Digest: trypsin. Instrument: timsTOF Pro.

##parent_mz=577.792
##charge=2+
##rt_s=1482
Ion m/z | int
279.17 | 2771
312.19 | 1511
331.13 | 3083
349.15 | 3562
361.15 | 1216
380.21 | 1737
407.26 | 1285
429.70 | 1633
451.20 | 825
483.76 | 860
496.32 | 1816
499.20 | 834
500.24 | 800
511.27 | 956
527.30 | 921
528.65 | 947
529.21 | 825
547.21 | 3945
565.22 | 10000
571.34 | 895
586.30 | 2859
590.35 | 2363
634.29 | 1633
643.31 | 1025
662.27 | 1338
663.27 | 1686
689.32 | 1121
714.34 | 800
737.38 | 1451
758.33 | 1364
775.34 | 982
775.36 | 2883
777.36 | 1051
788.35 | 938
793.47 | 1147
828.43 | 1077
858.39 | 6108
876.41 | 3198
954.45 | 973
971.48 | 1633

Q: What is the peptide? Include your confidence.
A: AYNTDPITLF, probability 0.90

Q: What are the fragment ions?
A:
279.17,y2
380.21,y3
590.35,y5
349.15,b3
565.22,b5
662.27,b6
775.36,b7
876.41,b8
547.21,b5-H2O
758.33,b7-NH3
858.39,b8-H2O
971.48,b9-H2O
312.19,int. PIT
331.13,int. NTD

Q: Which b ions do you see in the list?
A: b3, b5, b6, b7 and b8.